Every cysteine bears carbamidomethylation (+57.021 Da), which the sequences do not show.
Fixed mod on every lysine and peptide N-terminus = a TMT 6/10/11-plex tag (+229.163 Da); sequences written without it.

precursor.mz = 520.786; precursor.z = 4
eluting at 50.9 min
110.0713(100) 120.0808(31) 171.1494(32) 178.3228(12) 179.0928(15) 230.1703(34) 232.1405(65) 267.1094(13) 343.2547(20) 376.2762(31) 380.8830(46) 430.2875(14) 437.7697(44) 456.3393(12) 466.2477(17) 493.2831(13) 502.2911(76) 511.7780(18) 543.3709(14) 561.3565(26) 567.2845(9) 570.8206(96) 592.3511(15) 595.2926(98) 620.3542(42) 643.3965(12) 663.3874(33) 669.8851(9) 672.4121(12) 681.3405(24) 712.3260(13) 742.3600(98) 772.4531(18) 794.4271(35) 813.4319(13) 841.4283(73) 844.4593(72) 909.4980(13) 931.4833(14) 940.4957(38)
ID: YSDFVVHEIGKDGR
Confidence: 0.99
Share of listed intensity explained: 71%
Residues whose order the peaks leave open: S2-D3, I9-D12, G13-R14
Interpreted peaks:
110.0713(100)(immonium H) 120.0808(31)(immonium F) 171.1494(32)(unassigned) 178.3228(12)(unassigned) 179.0928(15)(unassigned) 230.1703(34)(whole tag) 232.1405(65)(y2) 267.1094(13)(internal-HE) 343.2547(20)(unassigned) 376.2762(31)(unassigned) 380.8830(46)(y8+++) 430.2875(14)(unassigned) 437.7697(44)(y6++) 456.3393(12)(unassigned) 466.2477(17)(unassigned) 493.2831(13)(y7-H2O++) 502.2911(76)(y7++) 511.7780(18)(unassigned) 543.3709(14)(unassigned) 561.3565(26)(unassigned) 567.2845(9)(unassigned) 570.8206(96)(y8++) 592.3511(15)(unassigned) 595.2926(98)(b3) 620.3542(42)(y9++) 643.3965(12)(internal-IGKD) 663.3874(33)(unassigned) 669.8851(9)(y10++) 672.4121(12)(unassigned) 681.3405(24)(unassigned) 712.3260(13)(unassigned) 742.3600(98)(b4) 772.4531(18)(unassigned) 794.4271(35)(unassigned) 813.4319(13)(a5) 841.4283(73)(b5) 844.4593(72)(y13++) 909.4980(13)(unassigned) 931.4833(14)(unassigned) 940.4957(38)(b6)

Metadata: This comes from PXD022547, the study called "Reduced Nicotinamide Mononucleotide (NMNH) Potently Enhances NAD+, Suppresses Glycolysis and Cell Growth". Origin (species): Homo sapiens. Sample conditions: material: cultured cells. The proteins underwent trypsin digestion. MS instrument: Orbitrap Fusion Lumos | fragmentation: HCD.